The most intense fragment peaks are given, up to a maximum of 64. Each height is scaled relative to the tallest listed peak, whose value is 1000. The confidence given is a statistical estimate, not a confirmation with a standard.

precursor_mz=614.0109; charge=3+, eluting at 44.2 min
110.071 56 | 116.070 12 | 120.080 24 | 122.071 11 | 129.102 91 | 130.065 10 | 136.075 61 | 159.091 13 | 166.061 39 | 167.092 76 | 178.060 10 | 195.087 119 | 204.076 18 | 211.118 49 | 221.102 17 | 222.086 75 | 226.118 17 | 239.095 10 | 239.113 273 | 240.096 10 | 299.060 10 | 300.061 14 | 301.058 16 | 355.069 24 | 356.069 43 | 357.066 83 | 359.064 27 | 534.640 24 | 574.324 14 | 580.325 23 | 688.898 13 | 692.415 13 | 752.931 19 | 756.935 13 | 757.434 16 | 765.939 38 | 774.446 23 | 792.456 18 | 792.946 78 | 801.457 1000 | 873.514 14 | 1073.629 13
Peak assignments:
110.071  H immonium
120.080  F immonium
211.118  a2
221.102  b2-H2O
226.118  internal PQ
239.113  b2
534.640  y14(3+)
580.325  y15(3+)
688.898  y12(2+)
752.931  y13(2+)
774.446  y7
792.456  y14-H2O(2+)
792.946  y14-NH3(2+)
801.457  y14(2+)
873.514  y8
1073.629  y10
Proposed peptide: THPQFRSIVSALKREA
Assignment confidence: highly likely
Next best: none found
Mods: none | Backbone bonds with an ion: 7 of 15 | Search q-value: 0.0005 | Measured neutral mass: 1839.011 Da | Residues whose order the peaks leave open: F5-R6, S7-I8, S10-A16

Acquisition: Sample origin: Homo sapiens. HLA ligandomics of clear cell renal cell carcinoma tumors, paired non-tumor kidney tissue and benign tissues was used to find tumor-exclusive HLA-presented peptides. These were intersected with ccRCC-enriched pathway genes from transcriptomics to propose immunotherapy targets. Sample details: material: tumor tissue; clinical group: clear cell renal cell carcinoma; extract: HLA class II peptides (Tü39 and L243 immunoprecipitation). Keep in mind that nobody digested this sample with a protease before measuring it. Peptides were fragmented with HCD and the spectra were recorded on LTQ Orbitrap.